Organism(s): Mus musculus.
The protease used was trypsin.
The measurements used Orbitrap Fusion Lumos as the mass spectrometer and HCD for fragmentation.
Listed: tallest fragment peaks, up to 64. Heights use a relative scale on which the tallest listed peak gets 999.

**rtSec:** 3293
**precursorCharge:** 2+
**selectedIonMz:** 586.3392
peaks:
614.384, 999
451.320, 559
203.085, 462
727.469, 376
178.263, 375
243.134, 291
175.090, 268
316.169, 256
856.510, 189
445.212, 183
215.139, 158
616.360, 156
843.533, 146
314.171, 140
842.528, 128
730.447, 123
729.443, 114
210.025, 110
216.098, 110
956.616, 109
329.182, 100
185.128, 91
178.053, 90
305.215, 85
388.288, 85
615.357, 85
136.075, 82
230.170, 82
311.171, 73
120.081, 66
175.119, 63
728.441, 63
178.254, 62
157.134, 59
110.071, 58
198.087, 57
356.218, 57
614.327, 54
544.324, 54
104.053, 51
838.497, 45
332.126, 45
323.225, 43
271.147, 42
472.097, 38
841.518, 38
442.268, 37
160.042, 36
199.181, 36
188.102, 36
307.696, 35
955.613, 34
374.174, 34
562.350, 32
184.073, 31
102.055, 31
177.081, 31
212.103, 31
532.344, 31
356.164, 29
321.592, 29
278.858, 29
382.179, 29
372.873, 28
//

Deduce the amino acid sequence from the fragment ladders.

The neutral mass of the precursor (m/z 586.3392, 2+) is 1170.664 Da.

y series, reading in from the C-terminus, initial value water plus a proton (19.018):
y1 451.320: +432.302 = K(+304.21)
y2 614.384: +163.064 = Y
y3 727.469: +113.085 = L/I
y4 856.510: +129.041 = E
The whole peptide (MH+) lies 315.16 above the last y ion, matching a gap, left open

Take a proton (1.007) as the start and read the b series from the N-terminus:
b2 203.085: +202.078 = maybe A + M, or D + S, or T + T; order not shown
b3 316.169: +113.084 = L/I
b4 445.212: +129.043 = E
End of the b ladder to MH+ - H2O: 708.45 = a gap, left open

These singly charged ions give only part of the sequence: <202.078>LELYK[TMTpro]. Read L as L or I.

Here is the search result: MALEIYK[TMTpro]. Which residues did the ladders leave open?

The gap of 202.078 is MA, calculated 202.078.
The peptide's calculated mass is 1170.664 Da.

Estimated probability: 98%
Assigned peaks: 451.320 [y1], 614.384 [y2], 727.469 [y3], 856.510 [y4], 203.085 [b2], 316.169 [b3], 445.212 [b4], 838.497 [y4-H2O], 175.090 [a2], 157.134 [internal AL-CO], 185.128 [internal AL], 215.139 [internal LE-CO], 243.134 [internal LE], 314.171 [internal ALE], 356.218 [internal LEI], 102.055 [imm. E], 104.053 [imm. M], 136.075 [imm. Y], 305.215 [tag ion]